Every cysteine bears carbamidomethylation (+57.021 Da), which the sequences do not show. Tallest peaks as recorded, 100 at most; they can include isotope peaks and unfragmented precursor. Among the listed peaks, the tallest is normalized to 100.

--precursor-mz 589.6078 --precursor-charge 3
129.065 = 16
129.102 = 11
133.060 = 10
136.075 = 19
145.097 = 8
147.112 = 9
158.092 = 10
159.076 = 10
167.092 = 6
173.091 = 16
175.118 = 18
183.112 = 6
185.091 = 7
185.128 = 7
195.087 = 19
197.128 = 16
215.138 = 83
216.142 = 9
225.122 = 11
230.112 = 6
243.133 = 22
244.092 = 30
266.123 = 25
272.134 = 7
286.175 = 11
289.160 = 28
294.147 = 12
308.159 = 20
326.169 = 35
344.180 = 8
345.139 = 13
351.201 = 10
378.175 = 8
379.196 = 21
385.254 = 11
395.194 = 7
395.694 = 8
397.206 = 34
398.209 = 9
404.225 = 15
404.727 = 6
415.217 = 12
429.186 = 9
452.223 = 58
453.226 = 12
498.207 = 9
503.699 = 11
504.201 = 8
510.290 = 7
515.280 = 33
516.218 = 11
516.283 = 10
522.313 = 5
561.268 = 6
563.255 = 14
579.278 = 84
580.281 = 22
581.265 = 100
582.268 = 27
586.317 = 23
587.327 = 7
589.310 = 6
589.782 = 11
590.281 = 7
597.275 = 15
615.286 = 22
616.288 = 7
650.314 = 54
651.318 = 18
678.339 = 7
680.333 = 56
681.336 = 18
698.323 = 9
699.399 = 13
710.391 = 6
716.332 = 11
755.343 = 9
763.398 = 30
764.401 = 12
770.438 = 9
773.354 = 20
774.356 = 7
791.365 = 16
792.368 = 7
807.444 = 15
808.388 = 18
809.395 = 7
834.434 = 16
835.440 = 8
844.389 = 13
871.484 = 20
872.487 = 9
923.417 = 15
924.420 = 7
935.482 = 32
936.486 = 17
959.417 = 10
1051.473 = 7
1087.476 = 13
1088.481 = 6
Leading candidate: GHAYSVTGADQVEYGGR
P(correct): 0.99
Elemental formula: C75H111N23O27 | Precursor mass error: -0.2 ppm | Intensity explained: 43% | Cleavages seen: 14 of 16 | Protein: Calpain-2 catalytic subunit (LOC115597147, A0A671YMV5) | Location: 261-277 | Protein's organism: Sparus aurata
Fragment ions: 581.265 = y5, 452.223 = y4, 680.333 = y6, 244.092 = internal GAD, 289.160 = y3, 582.268 = y5 iso1, 266.123 = b3, 615.286 = b6, 773.354 = b8, 136.075 = immonium Y, 195.087 = b2, 175.118 = y1, 681.336 = y6 iso1, 808.388 = y7, 791.365 = y7-17, 923.417 = y8, 597.275 = b6-18, 563.255 = y5-18, 844.389 = b9, 1087.476 = b11, 345.139 = internal TGAD, 453.226 = y4 iso1, 516.218 = b5, 716.332 = b7, 158.092 = y1-17, 959.417 = b10, 498.207 = b5-18, 429.186 = b4, 755.343 = b8-18, 698.323 = b7-18, 395.694 = y7-18^2, 378.175 = b8-18^2, 809.395 = y7 iso1, 616.288 = b6 iso1, 272.134 = y3-17, 792.368 = y7-17 iso1, 774.356 = b8 iso1, 924.420 = y8 iso1, 1051.473 = y10, 230.112 = internal TGA, 1088.481 = b11 iso1, 167.092 = a2
Another precursor seems to contribute: EITALAPSTM(+15.99)K (2+, m/z 589.31): 147.112 = y1, 243.133 = b2, 294.147 = y2, 344.180 = b3, 395.194 = y3, 415.217 = b4, 579.278 = y5, 650.314 = y6, 763.398 = y7, 834.434 = y8, 935.482 = y9

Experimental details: The specimen is from Sparus aurata. Protease used: trypsin. Analysis was carried out on Q Exactive.